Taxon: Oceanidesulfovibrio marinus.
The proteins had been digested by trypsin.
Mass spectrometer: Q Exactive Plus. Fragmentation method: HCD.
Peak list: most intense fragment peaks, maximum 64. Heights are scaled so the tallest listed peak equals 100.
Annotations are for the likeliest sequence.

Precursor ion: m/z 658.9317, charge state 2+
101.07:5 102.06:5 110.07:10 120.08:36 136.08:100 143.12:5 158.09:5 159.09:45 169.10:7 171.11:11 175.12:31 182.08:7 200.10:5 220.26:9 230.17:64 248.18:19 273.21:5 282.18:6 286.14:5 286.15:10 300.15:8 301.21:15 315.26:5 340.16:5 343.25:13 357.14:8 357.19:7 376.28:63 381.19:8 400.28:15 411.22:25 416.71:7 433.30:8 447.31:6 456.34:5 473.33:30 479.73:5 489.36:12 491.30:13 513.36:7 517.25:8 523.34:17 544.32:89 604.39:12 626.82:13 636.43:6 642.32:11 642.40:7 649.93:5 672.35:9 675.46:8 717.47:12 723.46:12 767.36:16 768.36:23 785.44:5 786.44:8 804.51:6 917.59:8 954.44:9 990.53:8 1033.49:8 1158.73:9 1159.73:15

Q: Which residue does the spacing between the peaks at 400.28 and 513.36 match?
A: The interval measures 113.08 and matches leucine or isoleucine (L/I), residue mass 113.08.

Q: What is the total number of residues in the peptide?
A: 8 residues in total.

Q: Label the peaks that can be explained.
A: 376.28 -> y1; 489.36 -> y2; 675.46 -> y4; 804.51 -> y5; 917.59 -> y6; 301.21 -> b1; 400.28 -> b2; 513.36 -> b3; 642.40 -> b4; 273.21 -> a1; 649.93 -> p-H2O++; 102.06 -> E immonium; 230.17 -> tag ion

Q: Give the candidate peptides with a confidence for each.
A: [TMT6plex]-AVLESVLK[TMT6plex], 0.90 / [TMT6plex]-IGITVDLK[TMT6plex], 0.05

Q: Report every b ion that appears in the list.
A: b1, b2, b3 and b4.

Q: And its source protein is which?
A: histidine kinase (E8L03_00295, A0ABX6NA29), residues 894 to 901 (other genes whose proteins hold it: 1).